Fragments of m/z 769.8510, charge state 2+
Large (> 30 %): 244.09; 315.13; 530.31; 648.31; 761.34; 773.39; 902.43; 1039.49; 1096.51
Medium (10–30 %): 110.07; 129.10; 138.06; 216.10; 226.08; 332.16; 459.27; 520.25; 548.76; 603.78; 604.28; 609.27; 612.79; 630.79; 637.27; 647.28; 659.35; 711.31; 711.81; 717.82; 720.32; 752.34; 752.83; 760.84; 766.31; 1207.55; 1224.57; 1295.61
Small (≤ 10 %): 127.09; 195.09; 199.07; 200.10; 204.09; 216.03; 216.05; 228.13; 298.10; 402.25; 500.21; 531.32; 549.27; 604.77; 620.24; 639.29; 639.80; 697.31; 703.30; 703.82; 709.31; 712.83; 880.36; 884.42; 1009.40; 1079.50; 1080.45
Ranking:
1. NEAQGHENEAGRQV (prob. 99%)
Calculated monoisotopic mass: 1537.6869 Da | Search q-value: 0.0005 | Protein: Uncharacterized protein (HERILL_LOCUS144, A0A7R8U9Q1) | Position in protein: 35-48 | Taxon: Hermetia illucens | Neutral mass: 1537.687 Da | Residues whose order the peaks leave open: none
Ions assigned: b2 = 244.09, y10 = 1096.51, precursor-NH3 2+ = 761.34, y8 = 902.43, b3 = 315.13, y12 2+ = 648.31, y7 = 773.39, y5 = 530.31, y9 = 1039.49, a2 = 216.10, y4 = 459.27, y9 2+ = 520.25, y11 = 1224.57, immonium H = 110.07, y11-NH3 2+ = 604.28, precursor-H2O 2+ = 760.84, y12 = 1295.61, b6 = 637.27, y10 2+ = 548.76, a6 = 609.27, y11-H2O 2+ = 603.78, y6 = 659.35, b2-H2O = 226.08, b7 = 766.31, y11-NH3 = 1207.55, b13 2+ = 711.31, b12 2+ = 647.28, y11 2+ = 612.79, b3-NH3 = 298.10, y12-NH3 2+ = 639.80, y13-H2O 2+ = 703.82, y13 2+ = 712.83, GH internal = 195.09, b9 = 1009.40, b5 = 500.21, y8-H2O = 884.42, y2-H2O = 228.13, AQ internal = 200.10, y3 = 402.25, b6-NH3 = 620.24, b8 = 880.36

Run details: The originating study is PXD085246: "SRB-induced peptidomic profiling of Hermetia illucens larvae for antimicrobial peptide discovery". Taxon: Hermetia illucens. Sample conditions: material: whole larvae; time: fifth-instar larvae, 24 h after challenge; treatment: untreated control; extract: 8 M urea lysate, ultrafiltration filtrate (peptides). Measurement was carried out with no protease digestion. MS/MS on Q Exactive HF-X, fragmentation by HCD.